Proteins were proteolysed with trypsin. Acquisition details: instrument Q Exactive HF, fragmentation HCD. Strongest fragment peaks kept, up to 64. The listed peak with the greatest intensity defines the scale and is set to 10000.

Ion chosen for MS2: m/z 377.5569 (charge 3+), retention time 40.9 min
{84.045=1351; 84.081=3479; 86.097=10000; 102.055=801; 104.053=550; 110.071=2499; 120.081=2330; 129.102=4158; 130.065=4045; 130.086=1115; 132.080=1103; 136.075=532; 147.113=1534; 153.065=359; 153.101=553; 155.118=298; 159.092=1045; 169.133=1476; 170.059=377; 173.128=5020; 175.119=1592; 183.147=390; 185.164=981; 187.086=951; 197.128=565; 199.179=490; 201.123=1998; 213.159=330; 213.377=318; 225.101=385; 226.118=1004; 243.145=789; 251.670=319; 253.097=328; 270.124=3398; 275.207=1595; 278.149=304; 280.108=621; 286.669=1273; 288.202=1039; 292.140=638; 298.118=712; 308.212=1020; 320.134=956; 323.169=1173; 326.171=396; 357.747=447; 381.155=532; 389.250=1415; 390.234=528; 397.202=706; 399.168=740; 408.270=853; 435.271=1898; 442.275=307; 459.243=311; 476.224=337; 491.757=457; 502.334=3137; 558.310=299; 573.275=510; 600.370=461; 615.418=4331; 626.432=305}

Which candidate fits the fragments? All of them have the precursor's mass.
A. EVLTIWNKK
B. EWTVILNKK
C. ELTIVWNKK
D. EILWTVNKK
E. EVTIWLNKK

Choose B, EWTVILNKK. The number of matched b and y ions is 3 for A, 9 for B, 3 for C, 3 for D and 5 for E.

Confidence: 99%
Fragment matches: {"Imm-E-H2O": 84.045, "Imm-K-NH3": 84.081, "Imm-L/I": 86.097, "a1": 102.055, "y1-H2O": 129.102, "y1-NH3": 130.086, "y1": 147.113, "Imm-W": 159.092, "y4^2+": 251.670, "y2": 275.207, "b2-H2O": 298.118, "y5^2+": 308.212, "y6^2+": 357.747, "y3": 389.250, "b3-H2O": 399.168, "y7^2+": 408.270, "y4": 502.334, "y5": 615.418}